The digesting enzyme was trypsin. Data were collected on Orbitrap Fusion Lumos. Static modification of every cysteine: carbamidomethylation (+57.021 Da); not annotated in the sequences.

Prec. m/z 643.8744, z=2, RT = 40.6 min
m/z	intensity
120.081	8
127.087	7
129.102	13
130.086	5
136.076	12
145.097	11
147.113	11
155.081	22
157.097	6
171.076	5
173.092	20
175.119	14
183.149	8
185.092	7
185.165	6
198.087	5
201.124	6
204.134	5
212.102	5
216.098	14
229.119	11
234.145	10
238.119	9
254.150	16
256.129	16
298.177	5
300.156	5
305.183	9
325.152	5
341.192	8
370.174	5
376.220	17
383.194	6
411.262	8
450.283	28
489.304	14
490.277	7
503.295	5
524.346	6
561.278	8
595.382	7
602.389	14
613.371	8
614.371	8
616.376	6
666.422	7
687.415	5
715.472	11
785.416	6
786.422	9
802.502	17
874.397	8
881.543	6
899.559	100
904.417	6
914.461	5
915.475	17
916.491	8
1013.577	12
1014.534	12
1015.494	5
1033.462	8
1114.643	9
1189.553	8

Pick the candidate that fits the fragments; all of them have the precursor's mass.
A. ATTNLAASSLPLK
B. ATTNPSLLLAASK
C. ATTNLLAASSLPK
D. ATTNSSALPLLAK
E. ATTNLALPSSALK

The peptide is ATTNPSLLLAASK (B). The b and y ions that match come to 5 for A, 12 for B, 5 for C, 5 for D and 5 for E.

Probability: 99%
Identified fragments: y1 at 147.113; y2 at 234.145; y3 at 305.183; y4 at 376.220; y5 at 489.304; y6 at 602.389; y7 at 715.472; y8 at 802.502; y9 at 899.559; y9^2 at 450.283; y11 at 1114.643; b2 at 173.092; y1-H2O at 129.102; y1-NH3 at 130.086; y9-H2O at 881.543; b2-H2O at 155.081; b3-H2O at 256.129; b4-H2O at 370.174; a2 at 145.097; int PS-CO at 157.097; int PS at 185.092; int TN-H2O at 198.087; int SL at 201.124; int NP at 212.102; int TN at 216.098; int PSL at 298.177; int PSLL at 411.262; int PSLLL at 524.346; int PSLLLA at 595.382